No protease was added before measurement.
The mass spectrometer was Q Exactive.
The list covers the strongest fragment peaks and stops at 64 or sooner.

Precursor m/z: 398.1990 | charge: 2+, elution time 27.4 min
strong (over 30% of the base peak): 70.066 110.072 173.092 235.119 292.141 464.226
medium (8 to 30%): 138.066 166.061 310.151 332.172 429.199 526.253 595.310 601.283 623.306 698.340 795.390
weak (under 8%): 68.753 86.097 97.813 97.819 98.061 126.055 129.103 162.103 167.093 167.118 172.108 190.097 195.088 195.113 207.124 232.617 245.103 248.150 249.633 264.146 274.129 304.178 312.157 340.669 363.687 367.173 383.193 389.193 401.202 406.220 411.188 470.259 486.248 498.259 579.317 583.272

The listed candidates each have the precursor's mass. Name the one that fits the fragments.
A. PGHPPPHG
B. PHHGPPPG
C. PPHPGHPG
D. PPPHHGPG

The answer is C. Matched b and y ion counts: 5 for A, 7 for B, 12 for C and 7 for D.

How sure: very strong, 99%
Fragment assignments: 70.07 [immonium P], 110.07 [immonium H], 167.09 [int(GH-CO)], 167.12 [a2], 173.09 [y2], 195.09 [int(GH)], 195.11 [b2], 207.12 [int(PH-CO)], 232.62 [y5(2+)], 235.12 [int(PH)], 292.14 [y3-H2O], 304.18 [a3], 310.15 [y3], 312.16 [b6(2+)], 332.17 [b3], 367.17 [y4], 389.19 [precursor-H2O(2+)], 429.20 [int(HPGH)], 464.23 [y5], 486.25 [b5], 526.25 [int(PHPGH)], 595.31 [a6], 601.28 [y6], 623.31 [b6], 698.34 [y7], 795.39 [precursor]